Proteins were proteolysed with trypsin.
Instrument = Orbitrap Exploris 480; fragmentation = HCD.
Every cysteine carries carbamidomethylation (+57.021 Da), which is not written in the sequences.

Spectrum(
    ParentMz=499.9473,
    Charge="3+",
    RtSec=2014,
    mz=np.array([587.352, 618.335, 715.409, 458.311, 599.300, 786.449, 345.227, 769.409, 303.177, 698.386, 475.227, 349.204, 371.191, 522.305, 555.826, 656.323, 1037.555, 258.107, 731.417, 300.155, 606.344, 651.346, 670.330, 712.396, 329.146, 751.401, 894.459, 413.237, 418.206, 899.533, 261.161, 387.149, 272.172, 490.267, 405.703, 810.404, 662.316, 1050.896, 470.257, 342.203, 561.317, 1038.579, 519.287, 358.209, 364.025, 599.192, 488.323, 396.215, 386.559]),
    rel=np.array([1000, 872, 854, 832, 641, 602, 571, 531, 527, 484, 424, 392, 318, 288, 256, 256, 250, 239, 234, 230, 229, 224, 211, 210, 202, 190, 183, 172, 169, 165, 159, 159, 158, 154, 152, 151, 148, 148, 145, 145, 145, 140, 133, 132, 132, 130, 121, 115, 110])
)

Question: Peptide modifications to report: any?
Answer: No.

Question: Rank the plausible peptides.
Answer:
* LVEAGEIAQELIGR | firm

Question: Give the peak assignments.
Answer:
int(QE)	258.11
int(VEA)	300.16
int(AQE)	329.15
b3	342.20
y3	345.23
y6-H2O++	349.20
y6++	358.21
int(QEL)	371.19
int(EAGE)	387.15
b4	413.24
y4	458.31
b5	470.26
y5	587.35
b6	599.30
y6-NH3	698.39
b7	712.40
y6	715.41
y7-NH3	769.41
y7	786.45
b9-NH3	894.46
y8	899.53

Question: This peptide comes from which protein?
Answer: Hydroxymethylglutaryl-CoA lyase (MXAN_3753, Q1D5Y8), residues 288 to 301.

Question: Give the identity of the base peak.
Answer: The annotation at m/z 587.352 is y5, which stands for the last 5 residues (ELIGR), charge 1+.

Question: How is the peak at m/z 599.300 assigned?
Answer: What appears at m/z 599.300 is b6, namely the first 6 residues (LVEAGE), charge 1+.